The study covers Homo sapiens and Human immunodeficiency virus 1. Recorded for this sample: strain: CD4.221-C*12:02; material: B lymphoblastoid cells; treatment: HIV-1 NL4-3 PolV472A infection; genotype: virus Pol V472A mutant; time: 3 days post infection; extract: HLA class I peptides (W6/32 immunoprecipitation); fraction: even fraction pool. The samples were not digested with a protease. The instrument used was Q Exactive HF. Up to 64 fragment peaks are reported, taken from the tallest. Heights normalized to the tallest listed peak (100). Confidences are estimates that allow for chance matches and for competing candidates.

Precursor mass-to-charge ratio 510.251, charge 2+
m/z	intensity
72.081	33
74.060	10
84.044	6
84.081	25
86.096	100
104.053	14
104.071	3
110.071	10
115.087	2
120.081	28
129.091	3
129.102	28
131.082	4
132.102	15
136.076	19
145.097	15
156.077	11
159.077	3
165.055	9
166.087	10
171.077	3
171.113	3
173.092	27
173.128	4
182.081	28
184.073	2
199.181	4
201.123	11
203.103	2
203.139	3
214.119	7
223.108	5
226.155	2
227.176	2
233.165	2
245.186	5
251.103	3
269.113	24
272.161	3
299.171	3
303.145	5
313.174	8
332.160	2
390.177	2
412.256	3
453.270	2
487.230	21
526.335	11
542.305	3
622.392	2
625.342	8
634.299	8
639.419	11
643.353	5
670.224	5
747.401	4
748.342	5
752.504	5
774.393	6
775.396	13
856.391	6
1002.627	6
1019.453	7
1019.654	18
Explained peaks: y_1 +H at 156.077; y_2 +F at 303.145; y_3 +S at 390.177; y_4 +P at 487.230; y_5 +F at 634.299; y_6 +N at 748.342; b_2 +TA at 173.092; b_3 +V at 272.161; a_1 at 74.060; a_2 at 145.097; internal-FPS at 332.160; Imm-V at 72.081; Imm-H at 110.071; Imm-F at 120.081
Peptide candidates:
1. TAVNFPSFH	almost certain, 99%
Molecular formula: C48H66N12O13
Calculated monoisotopic mass: 1018.4872 Da
Intensity explained: 27%
From protein: Transcription factor E2F8 (E2F8, A0AVK6)
Protein positions: 686-694
Protein's organism: Homo sapiens
Residues the ladder does not order: T1-A2